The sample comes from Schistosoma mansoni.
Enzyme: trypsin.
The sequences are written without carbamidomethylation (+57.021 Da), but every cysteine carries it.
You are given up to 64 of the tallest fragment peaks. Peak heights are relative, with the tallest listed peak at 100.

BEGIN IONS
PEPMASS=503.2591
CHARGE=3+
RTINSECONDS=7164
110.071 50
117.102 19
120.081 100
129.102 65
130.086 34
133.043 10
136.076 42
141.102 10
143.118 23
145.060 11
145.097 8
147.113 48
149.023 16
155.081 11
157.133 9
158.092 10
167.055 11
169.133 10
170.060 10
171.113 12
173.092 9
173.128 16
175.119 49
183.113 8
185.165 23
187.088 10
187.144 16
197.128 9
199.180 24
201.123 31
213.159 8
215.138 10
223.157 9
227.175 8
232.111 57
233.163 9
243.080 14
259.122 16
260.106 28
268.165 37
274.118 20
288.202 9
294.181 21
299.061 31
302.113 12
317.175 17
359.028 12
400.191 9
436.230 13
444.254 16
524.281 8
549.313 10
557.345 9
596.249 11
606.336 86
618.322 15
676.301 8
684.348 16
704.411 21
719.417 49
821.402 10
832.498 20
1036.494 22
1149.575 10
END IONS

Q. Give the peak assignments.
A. y1 +K 147.113, y2 +F 294.181, y5 +GWF 684.348, y6 +H 821.402, y9 +GAS 1036.494, y10 +L 1149.575, b2 +VC 260.106, y1-H2O 129.102, y1-NH3 130.086, a2 232.111, Imm-H 110.071, Imm-F 120.081, Imm-C(cam) 133.043

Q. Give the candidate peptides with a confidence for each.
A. {"VCVLGASHGWFFK": "90%"}

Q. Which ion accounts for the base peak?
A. What appears at m/z 120.081 is Imm-F, namely the immonium ion of phenylalanine.